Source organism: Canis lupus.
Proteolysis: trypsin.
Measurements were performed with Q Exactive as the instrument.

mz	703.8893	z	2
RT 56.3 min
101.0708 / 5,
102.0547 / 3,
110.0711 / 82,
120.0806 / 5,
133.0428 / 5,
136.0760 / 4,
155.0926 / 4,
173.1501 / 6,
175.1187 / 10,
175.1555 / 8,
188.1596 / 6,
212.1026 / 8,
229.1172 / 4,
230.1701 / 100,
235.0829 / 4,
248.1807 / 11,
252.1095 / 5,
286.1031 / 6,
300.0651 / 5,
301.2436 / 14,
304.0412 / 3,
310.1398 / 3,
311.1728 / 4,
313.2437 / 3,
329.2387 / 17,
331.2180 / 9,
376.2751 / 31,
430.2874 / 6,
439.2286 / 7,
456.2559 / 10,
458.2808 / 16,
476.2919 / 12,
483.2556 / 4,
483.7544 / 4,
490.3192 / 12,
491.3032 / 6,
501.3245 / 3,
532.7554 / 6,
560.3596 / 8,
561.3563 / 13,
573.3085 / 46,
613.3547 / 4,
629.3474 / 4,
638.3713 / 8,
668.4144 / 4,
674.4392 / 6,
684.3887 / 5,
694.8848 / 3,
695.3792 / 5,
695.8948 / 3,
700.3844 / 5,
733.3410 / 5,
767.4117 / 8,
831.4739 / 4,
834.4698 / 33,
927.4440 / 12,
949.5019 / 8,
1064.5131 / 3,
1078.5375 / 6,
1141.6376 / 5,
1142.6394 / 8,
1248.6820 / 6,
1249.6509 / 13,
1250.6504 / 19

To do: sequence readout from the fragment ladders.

The precursor sits at m/z 703.8893 with charge 2+, so the neutral mass is 1405.764 Da.

The y series goes from the C-terminus, and its starting value is water plus a proton (19.018):
y1 376.2751: +357.2573 = K(+229.16)
y2 490.3192: +114.0441 = N
y3 561.3563: +71.0371 = A
y4 674.4392: +113.0829 = L/I
y5 834.4698: +160.0306 = C(+57.02)
y6 949.5019: +115.0321 = a mass that would fit D
y7 1078.5375: +129.0356 = E
Intact peptide (MH+) less the final y ion: 328.23 = V with the terminal +229.16

b series read N-terminus first; origin at a proton (1.007):
b1 329.2387: +328.2314 = V with the terminal +229.16
b2 458.2808: +129.0421 = E
b3 573.3085: +115.0277 = a mass that would fit D
b4 733.3410: +160.0325 = C(+57.02)

These singly charged ions give only part of the sequence: [+229.1629]-VE[115.0277 Da]C[+57.0215]LANK[+229.1629]. Mass does not tell L from I, so L stands for either.

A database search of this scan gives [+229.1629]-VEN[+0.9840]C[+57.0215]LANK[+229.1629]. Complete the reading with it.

Gap 115.0277 -> N[+0.9840] (115.027)
Peptide mass: 1405.764 Da (calculated).

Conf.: secure, 99%
Peak assignments:
* 376.2751 = y1
* 490.3192 = y2
* 561.3563 = y3
* 674.4392 = y4
* 834.4698 = y5
* 949.5019 = y6
* 1078.5375 = y7
* 329.2387 = b1
* 458.2808 = b2
* 573.3085 = b3
* 733.3410 = b4
* 301.2436 = a1
* 430.2874 = a2
* 694.8848 = precursor-H2O 2+
* 695.3792 = precursor-NH3 2+
* 102.0547 = imm(E)
* 133.0428 = imm(C(cam))
* 230.1701 = tag ion